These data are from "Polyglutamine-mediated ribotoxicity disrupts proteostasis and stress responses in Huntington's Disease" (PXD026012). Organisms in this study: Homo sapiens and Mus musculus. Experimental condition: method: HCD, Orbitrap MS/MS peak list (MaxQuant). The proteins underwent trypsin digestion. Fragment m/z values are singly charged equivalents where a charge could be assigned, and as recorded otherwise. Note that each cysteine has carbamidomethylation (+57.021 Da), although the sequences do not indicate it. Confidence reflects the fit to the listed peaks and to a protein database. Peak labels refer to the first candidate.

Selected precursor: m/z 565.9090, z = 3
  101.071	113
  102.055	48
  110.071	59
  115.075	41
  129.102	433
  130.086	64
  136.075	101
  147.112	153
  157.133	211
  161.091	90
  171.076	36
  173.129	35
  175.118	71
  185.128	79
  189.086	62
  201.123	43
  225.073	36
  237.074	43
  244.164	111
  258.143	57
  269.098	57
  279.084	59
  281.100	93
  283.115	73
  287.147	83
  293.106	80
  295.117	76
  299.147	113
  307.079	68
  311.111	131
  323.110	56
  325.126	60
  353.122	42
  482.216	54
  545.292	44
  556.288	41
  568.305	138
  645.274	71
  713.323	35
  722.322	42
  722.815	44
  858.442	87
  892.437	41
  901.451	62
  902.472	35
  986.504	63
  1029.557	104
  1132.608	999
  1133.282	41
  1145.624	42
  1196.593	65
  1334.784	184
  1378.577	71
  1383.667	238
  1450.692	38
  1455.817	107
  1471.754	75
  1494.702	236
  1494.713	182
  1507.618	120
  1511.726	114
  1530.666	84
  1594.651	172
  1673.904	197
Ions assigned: 175.118 y1 +R | 482.216 y3 +FC | 645.274 y4 +Y | 1378.577 y10 | 1507.618 y11 +E | 1594.651 y12 +S | 189.086 b2 +TS | 171.076 b2-H2O | 161.091 a2 | 101.071 Q immonium | 102.055 E immonium | 136.075 Y immonium
Possible sequences:
  TSEM[Oxidation]NTDKQYFCR, good, 90%
Modified residues: oxidation on M4 | Calculated mass: 1694.7029 Da | Error: +1.4 ppm | Backbone bonds with an ion: 6 of 12 | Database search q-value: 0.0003